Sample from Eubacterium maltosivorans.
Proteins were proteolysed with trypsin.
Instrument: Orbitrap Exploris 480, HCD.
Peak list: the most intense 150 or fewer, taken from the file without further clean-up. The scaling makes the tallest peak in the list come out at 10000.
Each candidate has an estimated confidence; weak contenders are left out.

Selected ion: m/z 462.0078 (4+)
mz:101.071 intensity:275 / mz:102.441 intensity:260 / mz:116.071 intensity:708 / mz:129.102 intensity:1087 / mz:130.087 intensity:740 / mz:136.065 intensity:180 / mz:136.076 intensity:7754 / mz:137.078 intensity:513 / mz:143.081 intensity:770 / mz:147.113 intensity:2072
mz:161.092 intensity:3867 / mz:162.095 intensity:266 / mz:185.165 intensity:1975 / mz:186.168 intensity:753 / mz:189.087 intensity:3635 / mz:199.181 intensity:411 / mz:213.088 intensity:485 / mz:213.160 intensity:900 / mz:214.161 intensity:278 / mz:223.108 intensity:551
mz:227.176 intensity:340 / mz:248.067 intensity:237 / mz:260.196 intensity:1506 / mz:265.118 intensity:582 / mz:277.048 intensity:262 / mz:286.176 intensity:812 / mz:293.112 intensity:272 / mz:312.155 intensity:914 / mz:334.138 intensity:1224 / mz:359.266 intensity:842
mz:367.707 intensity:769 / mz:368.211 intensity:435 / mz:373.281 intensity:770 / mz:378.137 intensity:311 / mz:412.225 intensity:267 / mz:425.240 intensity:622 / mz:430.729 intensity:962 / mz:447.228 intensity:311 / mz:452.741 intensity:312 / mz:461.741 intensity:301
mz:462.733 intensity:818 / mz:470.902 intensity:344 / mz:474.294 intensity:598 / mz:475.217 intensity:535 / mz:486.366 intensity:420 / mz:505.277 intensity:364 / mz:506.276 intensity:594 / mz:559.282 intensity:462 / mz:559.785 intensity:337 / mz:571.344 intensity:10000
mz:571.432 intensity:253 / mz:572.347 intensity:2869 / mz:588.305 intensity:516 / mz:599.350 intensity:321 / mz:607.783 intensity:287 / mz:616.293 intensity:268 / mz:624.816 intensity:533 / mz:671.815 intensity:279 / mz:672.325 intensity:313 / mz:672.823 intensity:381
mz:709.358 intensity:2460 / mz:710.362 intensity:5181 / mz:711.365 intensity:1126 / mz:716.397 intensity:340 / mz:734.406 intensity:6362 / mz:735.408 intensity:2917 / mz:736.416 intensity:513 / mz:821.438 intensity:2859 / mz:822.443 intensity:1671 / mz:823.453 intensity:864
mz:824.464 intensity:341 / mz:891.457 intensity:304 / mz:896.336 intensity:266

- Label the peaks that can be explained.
  147.113 = y1, 260.196 = y2, 373.281 = y3, 486.366 = y4, 293.112 = b2, 891.457 = b7, 559.282 = b9(2+), 616.293 = b10(2+), 129.102 = y1-H2O, 130.087 = y1-NH3, 607.783 = b10-NH3(2+), 671.815 = b11-NH3(2+), 265.118 = a2, 101.071 = imm. Q, 136.076 = imm. Y, 137.078 = imm. Y M+1, 559.785 = b9(2+) M+1

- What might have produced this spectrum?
  YEKDKNLPENQLLIK (prob. 0.99)